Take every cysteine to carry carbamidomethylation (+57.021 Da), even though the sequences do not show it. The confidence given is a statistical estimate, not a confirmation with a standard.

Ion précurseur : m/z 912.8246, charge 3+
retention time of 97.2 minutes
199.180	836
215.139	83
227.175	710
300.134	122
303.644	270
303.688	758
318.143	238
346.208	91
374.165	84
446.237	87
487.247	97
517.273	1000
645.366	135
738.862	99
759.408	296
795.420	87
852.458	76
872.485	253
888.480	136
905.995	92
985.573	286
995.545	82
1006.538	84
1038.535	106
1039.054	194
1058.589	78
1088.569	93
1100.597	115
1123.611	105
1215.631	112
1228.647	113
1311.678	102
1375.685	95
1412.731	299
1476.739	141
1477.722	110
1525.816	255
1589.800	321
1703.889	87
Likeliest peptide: LLFSTVSNTAILTM(+15.99)QDLLNKPASSR [99%]
Mods: oxidation on M14
Chemical formula: C119H202N32O39S
Monoisotopic mass: 2735.4528 Da
Matched intensity: 61%
Bonds covered: 12 of 24
From protein: 4-alpha-glucanotransferase (malQ, A0AAX1K2T7)
Location: 435-459
Taxon: Streptococcus mutans
Precursor neutral mass: 2735.452 Da
Order taken from the database: F3-V6, S7-I11, P21-R25
Marked peaks:
517.273  y5
199.180  a2
227.175  b2
1589.800  y14
759.408  y7
985.573  y9
1525.816  y14-64
872.485  y8
1476.739  y13
645.366  y6
1100.597  y10
1228.647  y11
1038.535  y19^2+
738.862  y13^2+
1375.685  y12
795.420  y14^2+
374.165  internal SNTA
1006.538  y19-64^2+
215.139  internal LT

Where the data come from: Species sampled: Streptococcus mutans serotype C. Experimental condition: material: cytoplasmic membrane; medium: Terleckyj defined medium; genotype: wild type. enzyme=trypsin. The mass spectrometer used for acquisition was Q Exactive HF.